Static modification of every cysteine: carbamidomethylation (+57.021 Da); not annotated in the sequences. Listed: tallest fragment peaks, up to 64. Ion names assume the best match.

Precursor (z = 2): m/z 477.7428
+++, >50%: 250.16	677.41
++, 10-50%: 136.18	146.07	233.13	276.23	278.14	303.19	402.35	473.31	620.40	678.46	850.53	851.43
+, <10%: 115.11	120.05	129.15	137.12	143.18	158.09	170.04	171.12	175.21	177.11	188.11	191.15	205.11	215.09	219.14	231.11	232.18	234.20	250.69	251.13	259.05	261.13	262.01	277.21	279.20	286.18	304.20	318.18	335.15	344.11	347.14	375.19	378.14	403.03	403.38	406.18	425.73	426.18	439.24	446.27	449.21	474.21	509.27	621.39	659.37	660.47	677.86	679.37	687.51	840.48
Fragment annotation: 677.41 = y7; 250.16 = a2; 136.18 = immonium Y; 473.31 = y5; 620.40 = y6; 402.35 = y4; 278.14 = b2; 303.19 = y3; 120.05 = immonium F; 286.18 = y3-NH3; 261.13 = b2-NH3; 175.21 = y1; 474.21 = y5+i; 335.15 = b3; 621.39 = y6+i; 232.18 = y2; 158.09 = y1-NH3; 318.18 = b3-NH3; 840.48 = y8; 660.47 = y7-NH3; 659.37 = y7-H2O
Candidates, best first:
- NYGFAVAGR, 99%
Modifications: none
Chemical formula: C43H63N13O12
Precursor mass error: -0.9 ppm
Matched intensity: 63%
Cleavages seen: 8 of 8
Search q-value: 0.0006
Protein: superoxide dismutase (MSD3, A8J3M8)
Location: 273-281
Organism: Chlamydomonas reinhardtii
Measured neutral mass: 953.471 Da
Order taken from the database: none

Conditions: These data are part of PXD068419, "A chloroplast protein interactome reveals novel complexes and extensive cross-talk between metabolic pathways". The biological material was derived from Chlamydomonas reinhardtii. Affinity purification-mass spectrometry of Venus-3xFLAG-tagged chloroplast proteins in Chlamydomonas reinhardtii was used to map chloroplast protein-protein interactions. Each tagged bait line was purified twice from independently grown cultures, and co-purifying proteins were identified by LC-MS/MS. Recorded for this sample: material: cells; genotype: expressing Venus-3xFLAG-tagged chloroplast protein; treatment: anti-FLAG affinity purification; medium: TP medium, air bubbling, 150 umol photons m-2 s-1 light; extract: FLAG pull-down eluate, in-gel tryptic digest. The digesting enzyme was trypsin. MS instrument: Orbitrap Fusion Lumos. Low-resolution MS/MS; allow 0.5 m/z on fragment masses.